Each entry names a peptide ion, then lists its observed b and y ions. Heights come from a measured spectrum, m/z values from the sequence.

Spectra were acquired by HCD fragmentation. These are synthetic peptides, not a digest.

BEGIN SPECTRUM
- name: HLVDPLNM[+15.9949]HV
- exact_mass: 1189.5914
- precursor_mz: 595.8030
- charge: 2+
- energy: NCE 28
mass/charge;Intensity;Annotation
118.086;2;y1
251.150;100;b2
255.145;18;y2
350.219;22;b3
363.684;1;y6^2
395.216;3;b7^2
402.181;7;y3
465.246;57;b4
468.734;4;b8^2
516.224;9;y4
537.263;16;b9^2
562.298;2;b5
629.308;2;y5
675.382;7;b6
726.360;82;y6
789.425;9;b7
841.387;22;y7
936.461;18;b8
940.456;56;y8
1053.540;17;y9
END SPECTRUM

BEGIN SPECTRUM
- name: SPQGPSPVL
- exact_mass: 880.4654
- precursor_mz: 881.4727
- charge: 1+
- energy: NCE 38
mass/charge;Intensity;Annotation
185.092;29;b2
231.170;12;y2
313.151;14;b3
328.223;100;y3
370.172;29;b4
415.255;13;y4
467.225;13;b5
512.308;11;y5
554.257;8;b6
569.329;9;y6
651.310;2;b7
697.388;1;y7
750.378;3;b8
794.441;7;y8
END SPECTRUM

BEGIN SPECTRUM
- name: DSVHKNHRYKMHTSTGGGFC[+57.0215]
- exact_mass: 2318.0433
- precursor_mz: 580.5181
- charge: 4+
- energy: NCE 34
mass/charge;Intensity;Annotation
179.048;100;y1
203.066;2;b2
326.117;6;y2
383.138;1;y3
439.194;3;b4
487.749;1;b8^2
511.921;1;b12^3
545.604;1;b13^3
567.289;2;b5
569.281;1;b9^2
574.615;2;b14^3
608.297;2;b15^3
627.304;3;b16^3
633.329;1;b10^2
646.311;5;b17^3
665.318;28;b18^3
681.331;1;b6
714.341;7;b19^3
767.378;1;b12^2
817.902;1;b13^2
818.390;2;b7
861.418;1;b14^2
911.942;1;b15^2
940.453;1;b16^2
968.963;1;b17^2
997.474;8;b18^2
END SPECTRUM

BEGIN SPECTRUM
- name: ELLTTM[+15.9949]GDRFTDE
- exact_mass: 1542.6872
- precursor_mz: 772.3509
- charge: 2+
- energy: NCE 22
mass/charge;Intensity;Annotation
148.060;23;y1
243.134;79;b2
263.087;52;y2
356.218;39;b3
364.135;26;y3
457.266;29;b4
493.698;5;y8^2
511.203;22;y4
544.222;19;y9^2
594.745;42;y10^2
641.311;33;b11^2
651.288;100;y11^2
667.305;22;y5
698.824;52;b12^2
705.349;7;b6
707.830;6;y12^2
782.332;7;y6
839.353;57;y7
877.397;4;b8
986.388;55;y8
1033.498;17;b9
1087.436;74;y9
1180.567;20;b10
1188.484;86;y10
1281.614;12;b11
1301.568;29;y11
END SPECTRUM